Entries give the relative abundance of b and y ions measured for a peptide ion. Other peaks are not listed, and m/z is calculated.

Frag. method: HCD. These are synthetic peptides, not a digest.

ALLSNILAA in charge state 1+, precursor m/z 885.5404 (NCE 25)
```text
185.1284 ... 3 [b2]
274.1761 ... 2 [y3]
298.2125 ... 7 [b3]
385.2445 ... 3 [b4]
387.2602 ... 2 [y4]
499.2875 ... 39 [b5]
501.3031 ... 2 [y5]
588.3351 ... 3 [y6]
612.3715 ... 100 [b6]
701.4192 ... 3 [y7]
725.4556 ... 40 [b7]
796.4927 ... 34 [b8]
```

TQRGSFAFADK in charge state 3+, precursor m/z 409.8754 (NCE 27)
```text
147.1128 ... 27 [y1]
167.0921 ... 1 [y3^2]
193.6110 ... 2 [b3^2]
222.1217 ... 1 [b4^2]
230.1135 ... 3 [b2]
240.6263 ... 16 [y4^2]
262.1397 ... 48 [y2]
265.6377 ... 6 [b5^2]
276.1448 ... 4 [y5^2]
333.1768 ... 67 [y3]
339.1719 ... 4 [b6^2]
349.6790 ... 2 [y6^2]
374.6905 ... 2 [b7^2]
386.2146 ... 4 [b3]
443.2361 ... 4 [b4]
448.2247 ... 1 [b8^2]
480.2453 ... 100 [y4]
499.7563 ... 21 [y9^2]
530.2681 ... 37 [b5]
551.2824 ... 62 [y5]
563.7856 ... 39 [y10^2]
677.3365 ... 36 [b6]
698.3508 ... 8 [y6]
748.3737 ... 25 [b7]
785.3828 ... 1 [y7]
842.4043 ... 1 [y8]
895.4421 ... 2 [b8]
```

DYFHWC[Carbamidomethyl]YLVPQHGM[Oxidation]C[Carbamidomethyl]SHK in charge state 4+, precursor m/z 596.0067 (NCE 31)
```text
147.1128 ... 7 [y1]
266.1208 ... 1 [y4^2]
279.0975 ... 7 [b2]
284.1717 ... 2 [y2]
366.4920 ... 5 [y9^3]
371.2037 ... 2 [y3]
399.5148 ... 1 [y10^3]
436.6787 ... 11 [y7^2]
455.1711 ... 3 [b6^2]
500.7080 ... 2 [y8^2]
531.2344 ... 2 [y4]
536.7027 ... 3 [b7^2]
549.2344 ... 100 [y9^2]
563.2249 ... 8 [b4]
598.7686 ... 21 [y10^2]
652.6202 ... 5 [y15^3]
655.3106 ... 5 [y11^2]
701.6431 ... 8 [y16^3]
735.2913 ... 10 [y6]
736.8423 ... 3 [y12^2]
749.3042 ... 5 [b5]
816.8576 ... 2 [y13^2]
872.3502 ... 13 [y7]
909.3348 ... 18 [b6]
909.8973 ... 5 [y14^2]
1072.3982 ... 15 [b7]
1097.4615 ... 10 [y9]
1185.4822 ... 7 [b8]
```